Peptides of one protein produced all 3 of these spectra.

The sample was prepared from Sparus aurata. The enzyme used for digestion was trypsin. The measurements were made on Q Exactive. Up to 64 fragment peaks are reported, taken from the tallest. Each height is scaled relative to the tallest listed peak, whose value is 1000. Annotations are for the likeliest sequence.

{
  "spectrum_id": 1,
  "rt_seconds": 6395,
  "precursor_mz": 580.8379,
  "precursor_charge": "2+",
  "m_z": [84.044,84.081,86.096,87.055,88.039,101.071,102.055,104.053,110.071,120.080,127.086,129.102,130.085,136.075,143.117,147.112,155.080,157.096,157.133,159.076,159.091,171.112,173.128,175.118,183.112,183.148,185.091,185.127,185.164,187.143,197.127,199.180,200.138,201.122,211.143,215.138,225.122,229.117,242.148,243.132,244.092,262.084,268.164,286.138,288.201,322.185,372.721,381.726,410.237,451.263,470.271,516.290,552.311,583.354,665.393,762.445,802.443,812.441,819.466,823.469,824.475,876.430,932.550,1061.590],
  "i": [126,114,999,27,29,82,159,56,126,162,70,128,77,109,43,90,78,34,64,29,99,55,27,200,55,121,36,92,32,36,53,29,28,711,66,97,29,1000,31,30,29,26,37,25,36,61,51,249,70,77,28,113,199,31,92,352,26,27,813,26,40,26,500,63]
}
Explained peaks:
ion	m/z
imm(E-H2O)	84.044
imm(L/I)	86.096
imm(E)	102.055
int. GP-CO	127.086
imm(Y)	136.075
int. IG-CO	143.117
int. GP	155.080
int. IG	171.112
y1	175.118
int. PL-CO	183.148
int. LT-CO	187.143
int. LT-H2O	197.127
a2	201.122
int. PL	211.143
int. LT	215.138
int. EI-H2O	225.122
b2	229.117
int. EI	243.132
int. IGP	268.164
y2	288.201
y6-H2O^2	372.721
y6^2	381.726
y7^2	410.237
y3	451.263
y4	552.311
y5	665.393
y6	762.445
y7-NH3	802.443
y7	819.466
y8	932.550
y9	1061.590
Candidate peptides:
* VEIGPLTYIR (confidence 0.99)

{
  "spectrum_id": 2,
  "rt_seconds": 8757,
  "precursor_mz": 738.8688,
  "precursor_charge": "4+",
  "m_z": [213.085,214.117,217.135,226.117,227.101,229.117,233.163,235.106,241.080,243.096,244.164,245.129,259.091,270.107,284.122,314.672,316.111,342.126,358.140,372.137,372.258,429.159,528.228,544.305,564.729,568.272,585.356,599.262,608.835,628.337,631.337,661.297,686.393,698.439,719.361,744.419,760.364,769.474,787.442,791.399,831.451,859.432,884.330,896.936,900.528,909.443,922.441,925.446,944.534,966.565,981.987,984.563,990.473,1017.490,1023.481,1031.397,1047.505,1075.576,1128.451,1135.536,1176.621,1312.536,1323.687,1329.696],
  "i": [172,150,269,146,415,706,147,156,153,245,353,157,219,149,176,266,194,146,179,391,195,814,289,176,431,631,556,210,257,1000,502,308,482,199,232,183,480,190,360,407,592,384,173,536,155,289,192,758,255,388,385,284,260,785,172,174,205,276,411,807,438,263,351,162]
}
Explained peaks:
ion	m/z
y2	244.164
int. GPD	270.107
int. GPE	284.122
int. PDE	342.126
int. PEM	358.140
y3	372.258
y5	544.305
y6	631.337
y7	744.419
b7	760.364
y8	831.451
b8	859.432
y16^2	896.936
y17^2	925.446
y9	944.534
y18^2	981.987
b9	990.473
y19^2	1047.505
y10	1075.576
y11	1176.621
y12	1323.687
Candidate peptides:
* VVFGPEMVMLGPDEQFTMLSLSGDKPK (confidence 0.99)

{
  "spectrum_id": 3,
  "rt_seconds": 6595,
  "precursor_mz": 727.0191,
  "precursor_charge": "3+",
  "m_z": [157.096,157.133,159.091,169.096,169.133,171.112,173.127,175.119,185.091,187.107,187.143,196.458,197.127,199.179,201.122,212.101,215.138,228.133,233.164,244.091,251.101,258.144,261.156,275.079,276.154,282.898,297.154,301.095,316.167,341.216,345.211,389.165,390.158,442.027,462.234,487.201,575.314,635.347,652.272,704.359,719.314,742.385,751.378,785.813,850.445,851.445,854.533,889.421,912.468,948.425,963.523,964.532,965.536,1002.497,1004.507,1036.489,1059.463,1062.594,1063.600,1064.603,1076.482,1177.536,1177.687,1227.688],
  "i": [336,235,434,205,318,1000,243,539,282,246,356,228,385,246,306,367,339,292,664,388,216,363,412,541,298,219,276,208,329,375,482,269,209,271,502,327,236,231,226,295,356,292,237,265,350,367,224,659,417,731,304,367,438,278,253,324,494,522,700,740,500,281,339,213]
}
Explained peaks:
ion	m/z
imm(W)	159.091
b2	171.112
y2-H2O	258.144
y2	276.154
b4	341.216
y3	462.234
int. DEEL	487.201
y4	575.314
y5	704.359
b7	742.385
b8	889.421
y7	948.425
b9	1002.497
y8-NH3	1059.463
y8	1076.482
y9	1177.536
Candidate peptides:
* AVIGHTYM(ox)LTQDEELWEK (confidence 0.99)

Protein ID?
Major vault protein (MVP, A0A671WGR6).

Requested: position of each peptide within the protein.
VEIGPLTYIR (41-50), AVIGHTYMLTQDEELWEK (434-451), VVFGPEMVMLGPDEQFTMLSLSGDKPK (511-537).

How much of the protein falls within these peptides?
The sequence coverage is 55 of 882 residues, equal to 6%.